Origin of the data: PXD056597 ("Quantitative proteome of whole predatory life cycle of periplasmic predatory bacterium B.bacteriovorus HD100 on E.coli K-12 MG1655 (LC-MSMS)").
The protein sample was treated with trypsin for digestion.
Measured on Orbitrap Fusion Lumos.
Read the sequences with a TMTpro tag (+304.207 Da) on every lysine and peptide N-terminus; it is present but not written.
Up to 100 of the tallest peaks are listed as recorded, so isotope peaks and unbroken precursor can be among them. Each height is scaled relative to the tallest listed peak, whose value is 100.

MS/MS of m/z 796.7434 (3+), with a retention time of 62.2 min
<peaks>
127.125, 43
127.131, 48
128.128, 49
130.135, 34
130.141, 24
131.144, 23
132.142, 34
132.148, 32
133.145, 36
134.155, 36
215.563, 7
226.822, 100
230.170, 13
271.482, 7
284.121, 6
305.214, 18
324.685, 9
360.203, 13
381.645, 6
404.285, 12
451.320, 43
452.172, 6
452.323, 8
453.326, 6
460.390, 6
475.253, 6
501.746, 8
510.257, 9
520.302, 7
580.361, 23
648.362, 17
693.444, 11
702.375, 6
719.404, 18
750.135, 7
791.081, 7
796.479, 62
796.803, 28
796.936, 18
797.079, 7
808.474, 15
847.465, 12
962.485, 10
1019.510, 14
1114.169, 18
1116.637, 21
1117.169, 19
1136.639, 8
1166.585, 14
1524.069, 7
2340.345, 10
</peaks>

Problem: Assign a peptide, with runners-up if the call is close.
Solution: SQQAQDGFVEDADLEK (secure)

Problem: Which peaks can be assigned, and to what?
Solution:
reporter: 127.13
reporter: 127.13
reporter: 128.13
reporter: 130.14
reporter: 130.14
reporter: 131.14
reporter: 132.14
reporter: 132.15
reporter: 133.15
reporter: 134.16
whole tag: 305.21
y1: 451.32
y1 M+1: 452.32
b2: 520.30
y2: 580.36
b3: 648.36
y3: 693.44
b4-NH3: 702.38
b4: 719.40
p-NH3+++: 791.08
y4: 808.47
b5: 847.47
b6: 962.49
b7: 1019.51
b8: 1166.59

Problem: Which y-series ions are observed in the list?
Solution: y1, y2, y3 and y4.

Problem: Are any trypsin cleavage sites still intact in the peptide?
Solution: No missed cleavages.

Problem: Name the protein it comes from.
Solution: Uncharacterized protein (Bd0826, Q6MPM2), residues 67 to 82.

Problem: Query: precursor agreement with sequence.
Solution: theoretical_mz=796.7440; error=-0.8 ppm.